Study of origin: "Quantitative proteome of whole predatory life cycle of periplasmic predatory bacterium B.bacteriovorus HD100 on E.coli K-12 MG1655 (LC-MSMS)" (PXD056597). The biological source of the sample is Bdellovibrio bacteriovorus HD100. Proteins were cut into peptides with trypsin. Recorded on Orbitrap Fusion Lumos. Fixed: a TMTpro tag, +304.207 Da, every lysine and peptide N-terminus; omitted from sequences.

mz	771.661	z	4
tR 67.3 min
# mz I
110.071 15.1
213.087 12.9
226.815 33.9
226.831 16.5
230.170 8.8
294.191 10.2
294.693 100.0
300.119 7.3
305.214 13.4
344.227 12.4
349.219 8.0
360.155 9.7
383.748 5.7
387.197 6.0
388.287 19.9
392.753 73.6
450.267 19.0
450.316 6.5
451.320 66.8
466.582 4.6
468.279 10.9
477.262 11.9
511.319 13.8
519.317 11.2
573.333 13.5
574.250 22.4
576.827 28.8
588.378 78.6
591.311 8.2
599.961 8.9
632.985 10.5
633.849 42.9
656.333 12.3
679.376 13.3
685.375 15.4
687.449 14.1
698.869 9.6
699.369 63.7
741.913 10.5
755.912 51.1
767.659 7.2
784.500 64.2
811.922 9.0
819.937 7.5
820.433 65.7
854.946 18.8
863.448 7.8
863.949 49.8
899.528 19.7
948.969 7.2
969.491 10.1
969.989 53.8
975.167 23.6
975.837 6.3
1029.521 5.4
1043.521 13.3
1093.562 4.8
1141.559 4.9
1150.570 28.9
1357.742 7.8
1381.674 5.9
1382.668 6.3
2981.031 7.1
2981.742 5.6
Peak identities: y(1) (451.320); y(2) (588.378); y(2)++ (294.693); y(3) (687.449); y(3)++ (344.227); y(4) (784.500); y(4)++ (392.753); y(5) (899.528); y(5)++ (450.267); y(7)++ (573.333); y(9) (1357.742); y(9)++ (679.376); b(2) (477.262); b(4)++ (519.317); b(5)++ (576.827); b(6)++ (633.849); b(7)++ (699.369); b(8)++ (755.912); b(9)++ (820.433); b(10)++ (863.949); b(12)++ (969.989); b(13)++ (1043.521); b(15)++ (1150.570); b(9)-NH3++ (811.922); b(10)-H2O++ (854.946); b(15)-H2O++ (1141.559); internal-PD (213.087); internal-SPD (300.119); internal-PDF (360.155); internal-PDFVD (574.250); Imm-H (110.071); cleaved tag (305.214)
Candidate: GDKQDNMIESPDFVDPVHK
Probability correct: 99%
Formula: C117[13C]21H218N28[15N]6O42S
Bonds covered: 15 of 18
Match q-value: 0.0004
Source protein: Putative membrane protein (Bd0152, Q6MRD6)
Precursor neutral mass: 3082.615 Da
Residues whose order the peaks leave open: G1-D2, K3-Q4, P11-D12